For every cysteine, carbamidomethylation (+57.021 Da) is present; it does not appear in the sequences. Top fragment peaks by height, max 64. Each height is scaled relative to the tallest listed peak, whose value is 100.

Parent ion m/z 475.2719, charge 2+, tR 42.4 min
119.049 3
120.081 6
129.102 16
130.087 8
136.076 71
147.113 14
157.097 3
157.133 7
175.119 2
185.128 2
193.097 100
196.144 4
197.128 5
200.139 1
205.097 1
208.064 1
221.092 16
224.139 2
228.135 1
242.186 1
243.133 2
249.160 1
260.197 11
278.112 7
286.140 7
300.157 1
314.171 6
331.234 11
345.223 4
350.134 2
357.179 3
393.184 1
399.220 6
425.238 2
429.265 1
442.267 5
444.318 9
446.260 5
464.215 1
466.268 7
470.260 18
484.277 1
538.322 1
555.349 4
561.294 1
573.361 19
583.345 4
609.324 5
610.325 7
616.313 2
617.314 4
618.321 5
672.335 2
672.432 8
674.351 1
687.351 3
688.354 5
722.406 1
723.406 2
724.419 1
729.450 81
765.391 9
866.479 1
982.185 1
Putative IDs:
#1 GYGVELAIK: near certain
Modified residues: none; Molecular formula: C44H72N10O13; Calculated monoisotopic mass: 948.5280 Da; Mass error: +1.3 ppm; Intensity explained: 76%; Cleavages seen: 7 of 8; Measured neutral mass: 948.529 Da; Residues the ladder does not order: G1-Y2
Annotation: y1 (147.11), y2 (260.20), y3 (331.23), y4 (444.32), y5 (573.36), y6 (672.43), y7 (729.45), b2 (221.09), b3 (278.11), y1-H2O (129.10), y1-NH3 (130.09), y2-H2O (242.19), y5-H2O (555.35), b7-H2O (672.34), a2 (193.10), precursor-H2O^2+ (466.27), internal GV (157.10), internal LA-CO (157.13), internal LA (185.13), internal EL (243.13), internal GVE (286.14), internal ELA (314.17), imm. Y (136.08)

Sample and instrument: Sample source (organism): Homo sapiens. Fragmentation technique: HCD.